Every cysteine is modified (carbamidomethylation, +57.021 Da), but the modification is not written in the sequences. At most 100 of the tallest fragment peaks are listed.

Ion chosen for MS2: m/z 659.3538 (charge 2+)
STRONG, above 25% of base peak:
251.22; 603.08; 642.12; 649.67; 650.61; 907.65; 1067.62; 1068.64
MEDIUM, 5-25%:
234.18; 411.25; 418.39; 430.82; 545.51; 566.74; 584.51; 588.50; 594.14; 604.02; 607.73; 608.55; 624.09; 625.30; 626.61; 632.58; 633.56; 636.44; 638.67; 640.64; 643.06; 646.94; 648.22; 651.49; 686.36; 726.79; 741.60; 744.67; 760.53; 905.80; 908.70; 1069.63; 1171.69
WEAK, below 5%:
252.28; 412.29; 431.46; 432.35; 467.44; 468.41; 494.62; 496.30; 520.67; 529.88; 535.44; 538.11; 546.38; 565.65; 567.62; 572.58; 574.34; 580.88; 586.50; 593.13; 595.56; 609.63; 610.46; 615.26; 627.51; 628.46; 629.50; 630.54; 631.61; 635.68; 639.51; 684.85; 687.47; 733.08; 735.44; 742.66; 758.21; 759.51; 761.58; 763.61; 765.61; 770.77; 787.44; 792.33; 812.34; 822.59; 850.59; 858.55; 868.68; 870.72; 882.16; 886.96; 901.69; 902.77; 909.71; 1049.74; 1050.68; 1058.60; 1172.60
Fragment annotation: 418.39 (y4+), 632.58 (y6+ +TL), 760.53 (y7+ +Q), 907.65 (y8+ +F), 1067.62 (y9+ +C), 603.08 (y10++ +H), 251.22 (b2+ +LH), 411.25 (b3+ +C), 686.36 (b5+ +FQ), 787.44 (b6+ +T), 1058.60 (b9+ +LTG), 1171.69 (b10+ +I), 650.61 (precursor-H2O++), 412.29 (b3+ 13C), 633.56 (y6+ 13C), 687.47 (b5+ 13C), 761.58 (y7+ 13C), 908.70 (y8+ 13C), 1068.64 (y9+ 13C), 1172.60 (b10+ 13C)
Sequences that fit:
* LHCFQTLTGIK	confident, 99%
PTMs: only the fixed ones | Formula: C59H96N16O16S | Monoisotopic mass: 1316.6911 Da | Precursor mass error: +1.5 ppm | Explained intensity: 45% | Protein's organism: Mus musculus

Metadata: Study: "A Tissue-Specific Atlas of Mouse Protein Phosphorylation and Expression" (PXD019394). Sample origin: Mus musculus. Recorded for this sample: run type: fraction series; material: brain; extract: whole proteome, in-gel tryptic digest; fraction: 11. Protein digestion was performed with trypsin. Measured on LTQ Orbitrap (CID). Fragment tolerance: 0.5 m/z.